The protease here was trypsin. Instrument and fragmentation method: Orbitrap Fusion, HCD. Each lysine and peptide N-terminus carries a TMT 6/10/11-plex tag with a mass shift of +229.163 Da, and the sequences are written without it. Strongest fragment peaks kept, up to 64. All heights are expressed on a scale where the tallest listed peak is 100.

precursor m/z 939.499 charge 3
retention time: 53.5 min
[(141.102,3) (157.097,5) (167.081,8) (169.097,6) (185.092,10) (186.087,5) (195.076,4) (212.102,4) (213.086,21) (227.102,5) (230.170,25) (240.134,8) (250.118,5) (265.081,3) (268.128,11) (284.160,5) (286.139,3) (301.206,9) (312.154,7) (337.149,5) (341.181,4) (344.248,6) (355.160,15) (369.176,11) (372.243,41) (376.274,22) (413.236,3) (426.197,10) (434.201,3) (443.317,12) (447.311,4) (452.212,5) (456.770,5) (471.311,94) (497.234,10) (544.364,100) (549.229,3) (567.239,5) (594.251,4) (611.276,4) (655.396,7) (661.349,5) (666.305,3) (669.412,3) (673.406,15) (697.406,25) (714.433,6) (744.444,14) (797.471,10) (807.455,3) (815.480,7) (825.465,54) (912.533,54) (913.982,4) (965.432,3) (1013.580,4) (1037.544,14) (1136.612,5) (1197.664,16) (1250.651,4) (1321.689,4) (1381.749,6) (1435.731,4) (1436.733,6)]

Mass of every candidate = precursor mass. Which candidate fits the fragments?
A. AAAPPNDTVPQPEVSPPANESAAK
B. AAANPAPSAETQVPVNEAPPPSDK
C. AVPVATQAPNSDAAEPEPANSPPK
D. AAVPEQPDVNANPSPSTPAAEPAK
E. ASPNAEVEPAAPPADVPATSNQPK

Choice D (AAVPEQPDVNANPSPSTPAAEPAK). Matched b and y ions: 4 for A, 3 for B, 3 for C, 21 for D and 2 for E.

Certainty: 99%
Matched peaks:
141.102 → int(PA-CO)
157.097 → int(PS-CO)
167.081 → int(PS-H2O)
169.097 → int(PA)
185.092 → int(PS)
186.087 → int(NA)
212.102 → int(NP)
213.086 → int(PD)
227.102 → int(PE)
230.170 → tag ion
240.134 → int(PAA)
268.128 → int(PST-H2O)
286.139 → int(PST)
301.206 → b1+
312.154 → int(PDV)
337.149 → int(PEQ-H2O)
341.181 → int(TPAA)
344.248 → a2+
355.160 → int(PEQ)
369.176 → int(PSPS)
372.243 → b2+
376.274 → y1+
426.197 → int(PDVN)
443.317 → a3+
447.311 → y2+
452.212 → int(PEQP)
456.770 → y7++
471.311 → b3+
497.234 → int(PDVNA)
544.364 → y3+
567.239 → int(PEQPD)
611.276 → int(PDVNAN)
655.396 → y4-H2O+
666.305 → int(PEQPDV)
669.412 → a5+
673.406 → y4+
697.406 → b5+
744.444 → y5+
797.471 → y6-H2O+
807.455 → b6-H2O+
815.480 → y6+
825.465 → b6+
912.533 → y7+
1013.580 → y8+
1037.544 → b8+
1136.612 → b9+
1197.664 → y10+
1250.651 → b10+
1321.689 → b11+
1381.749 → y12+
1435.731 → b12+
1436.733 → b12+ isotope